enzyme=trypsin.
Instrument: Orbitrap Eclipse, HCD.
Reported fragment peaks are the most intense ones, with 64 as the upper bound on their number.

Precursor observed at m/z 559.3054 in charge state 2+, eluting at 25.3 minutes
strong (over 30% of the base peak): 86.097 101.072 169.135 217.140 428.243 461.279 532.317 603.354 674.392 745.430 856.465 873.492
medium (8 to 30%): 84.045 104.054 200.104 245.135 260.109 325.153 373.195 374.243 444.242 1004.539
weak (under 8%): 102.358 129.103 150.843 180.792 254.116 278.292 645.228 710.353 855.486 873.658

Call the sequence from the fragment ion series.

The precursor ion at m/z 559.3054 carries charge 2+, so its neutral mass is 1116.596 Da.

Starting from water plus a proton (19.018), the y series reads from the C-terminus:
y? 374.243: +355.225 = a gap (residues unknown)
y? 461.279: +87.036 = S
y? 532.317: +71.038 = A
y? 603.354: +71.037 = A
y? 674.392: +71.038 = A
y? 745.430: +71.038 = A
y? 873.492: +128.062 = Q
y? 1004.539: +131.047 = M
Last y ion to MH+: 113.06 = L/I

b ladder as read from the N-terminus, with a proton (1.007) as the base:
b2 245.135: +244.128 = a gap that fits F + P, or L/I + M (order open)
b3 373.195: +128.060 = Q

That gives LMQAAAAS[355.225 Da]; these steps do not settle the rest. Mass does not tell L from I, so L stands for either.

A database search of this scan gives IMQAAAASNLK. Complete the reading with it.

NLK accounts for the 355.225 gap (calc. 355.222).
Whole peptide: calculated 1116.596 Da, measured 1116.596.

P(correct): 99%
Fragment annotation:
| m/z | ion |
|---|---|
| 84.045 | imm. Q-NH3 |
| 86.097 | imm. L/I |
| 101.072 | imm. Q |
| 104.054 | imm. M |
| 129.103 | y1-H2O |
| 200.104 | internal-QA |
| 217.140 | a2 |
| 245.135 | b2 |
| 260.109 | internal-MQ |
| 373.195 | b3 |
| 374.243 | y3 |
| 428.243 | y9-H2O++ |
| 461.279 | y4 |
| 532.317 | y5 |
| 603.354 | y6 |
| 674.392 | y7 |
| 745.430 | y8 |
| 855.486 | y9-H2O |
| 856.465 | y9-NH3 |
| 873.492 | y9 |
| 1004.539 | y10 |